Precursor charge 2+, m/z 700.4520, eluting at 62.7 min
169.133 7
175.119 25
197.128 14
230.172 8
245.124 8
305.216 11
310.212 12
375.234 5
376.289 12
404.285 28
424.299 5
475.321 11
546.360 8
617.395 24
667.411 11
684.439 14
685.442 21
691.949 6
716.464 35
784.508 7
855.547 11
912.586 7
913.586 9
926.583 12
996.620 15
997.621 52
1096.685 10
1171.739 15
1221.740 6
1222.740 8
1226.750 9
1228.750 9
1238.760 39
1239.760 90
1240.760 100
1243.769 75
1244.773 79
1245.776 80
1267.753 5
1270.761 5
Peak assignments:
175.119: y1
375.234: y3
684.439: y6
996.620: y10
404.285: b1
475.321: b2
546.360: b3
617.395: b4
716.464: b5
912.586: b7
245.124: y2-NH3
667.411: y6-NH3
376.289: a1
691.949: parent-NH3^2+
310.212: internal PVI
305.216: tag ion
Candidate: (tmtpro)-VAAAVPVIISR (confidence 0.99)
Precursor mass error: +0.8 ppm
Share of listed intensity explained: 26%
Cleavages seen: 8 of 10
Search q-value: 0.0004
Source protein: Dr1-associated corepressor (DRAP1, Q14919)
Residues: 30-40
Measured neutral mass: 1398.889 Da

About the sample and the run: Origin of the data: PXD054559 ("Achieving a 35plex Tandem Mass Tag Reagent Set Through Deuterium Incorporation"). Sample source (organism): Homo sapiens. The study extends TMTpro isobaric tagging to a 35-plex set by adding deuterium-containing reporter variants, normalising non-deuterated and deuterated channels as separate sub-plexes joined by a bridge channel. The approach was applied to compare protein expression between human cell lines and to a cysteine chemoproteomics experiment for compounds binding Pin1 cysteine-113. Conditions of this sample: material: cells. The protein sample was treated with trypsin for digestion. The spectra were recorded with HCD fragmentation.